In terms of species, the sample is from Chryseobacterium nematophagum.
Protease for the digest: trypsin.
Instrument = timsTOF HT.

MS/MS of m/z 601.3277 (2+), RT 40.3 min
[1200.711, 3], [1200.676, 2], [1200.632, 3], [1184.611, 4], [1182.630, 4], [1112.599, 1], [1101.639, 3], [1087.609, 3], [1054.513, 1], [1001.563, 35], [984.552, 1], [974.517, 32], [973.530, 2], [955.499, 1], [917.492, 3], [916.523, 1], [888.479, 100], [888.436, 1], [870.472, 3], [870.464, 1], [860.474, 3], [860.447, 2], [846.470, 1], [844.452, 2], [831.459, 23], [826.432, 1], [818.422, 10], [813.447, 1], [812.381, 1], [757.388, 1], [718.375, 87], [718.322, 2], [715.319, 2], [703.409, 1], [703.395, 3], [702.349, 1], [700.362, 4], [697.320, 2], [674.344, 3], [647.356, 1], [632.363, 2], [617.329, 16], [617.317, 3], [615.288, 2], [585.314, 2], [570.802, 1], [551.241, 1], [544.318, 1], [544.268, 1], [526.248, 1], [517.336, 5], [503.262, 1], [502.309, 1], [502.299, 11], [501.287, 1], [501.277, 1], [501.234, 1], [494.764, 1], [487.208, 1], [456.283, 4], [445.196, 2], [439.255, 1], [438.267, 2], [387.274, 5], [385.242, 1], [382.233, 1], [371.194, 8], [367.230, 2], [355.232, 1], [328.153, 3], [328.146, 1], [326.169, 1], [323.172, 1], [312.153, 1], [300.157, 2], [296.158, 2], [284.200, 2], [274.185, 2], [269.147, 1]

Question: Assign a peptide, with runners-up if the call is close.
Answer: AELGITDDLVR, confident, 99%

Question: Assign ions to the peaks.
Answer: 274.185 is y2, 296.158 is b3-H2O, 300.157 is internal ELG, 371.194 is b4, 387.274 is y3, 445.196 is internal ITDD, 501.287 is y9++, 502.299 is y4, 617.329 is y5, 718.375 is y6, 813.447 is y7-H2O, 831.459 is y7, 870.472 is y8-H2O, 888.479 is y8, 1001.563 is y9, 1112.599 is y10-H2O
Probable second peptide in the scan: IIGVDADGSILK [z=2] - 284.200 is b3, 517.336 is y5, 632.363 is y6, 818.422 is y8, 917.492 is y9, 974.517 is y10, 1087.609 is y11